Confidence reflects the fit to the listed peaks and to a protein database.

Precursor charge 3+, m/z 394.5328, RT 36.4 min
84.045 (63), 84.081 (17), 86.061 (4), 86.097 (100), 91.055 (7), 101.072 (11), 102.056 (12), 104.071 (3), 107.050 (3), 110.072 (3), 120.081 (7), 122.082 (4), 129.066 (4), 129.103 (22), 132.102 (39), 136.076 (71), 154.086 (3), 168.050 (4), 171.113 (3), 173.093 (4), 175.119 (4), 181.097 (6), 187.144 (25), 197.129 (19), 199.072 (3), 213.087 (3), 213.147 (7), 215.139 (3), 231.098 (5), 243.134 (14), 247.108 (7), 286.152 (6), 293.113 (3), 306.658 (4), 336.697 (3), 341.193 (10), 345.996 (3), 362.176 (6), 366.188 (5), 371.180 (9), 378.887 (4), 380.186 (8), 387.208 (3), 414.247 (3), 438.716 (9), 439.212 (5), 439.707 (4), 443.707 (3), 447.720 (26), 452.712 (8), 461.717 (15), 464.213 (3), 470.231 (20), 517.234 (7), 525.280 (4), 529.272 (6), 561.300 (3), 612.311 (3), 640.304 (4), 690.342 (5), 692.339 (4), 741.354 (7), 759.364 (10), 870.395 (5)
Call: REKDTEYQL [99%]
PTMs: none
Elemental formula: C50H80N14O19
Calculated monoisotopic mass: 1180.5724 Da
Matched intensity: 61%
Backbone bonds with an ion: 6 of 8
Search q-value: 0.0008
Source protein: TBC domain-containing protein kinase-like protein (TBCK, Q8TEA7)
Residues: 431-439
Taxon: Homo sapiens
Observed mass: 1180.577 Da
Interpreted peaks:
  132.102 y1
  286.152 b2
  414.247 b3
  529.272 b4
  759.364 b6
  380.186 b6 2+
  461.717 b7 2+
  243.134 y2-NH3
  612.311 b5-H2O
  306.658 b5-H2O 2+
  741.354 b6-H2O
  371.180 b6-H2O 2+
  452.712 b7-H2O 2+
  517.234 b8-NH3 2+
  213.087 internal TE-H2O
  231.098 internal TE
  293.113 internal EY
  84.045 Imm-E-H2O
  84.081 Imm-K-NH3
  86.097 Imm-L/I
  101.072 Imm-Q
  102.056 Imm-E
  136.076 Imm-Y

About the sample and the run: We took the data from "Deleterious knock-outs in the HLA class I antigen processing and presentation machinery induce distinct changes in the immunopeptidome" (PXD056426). Organism: Homo sapiens. Experimental condition: strain: HAP1; material: cultured cells; extract: HLA class I immunopeptides (W6/32 immunoprecipitation). Keep in mind that nobody digested this sample with a protease before measuring it. For these measurements the instrument was Q Exactive HF and fragmentation was done by HCD.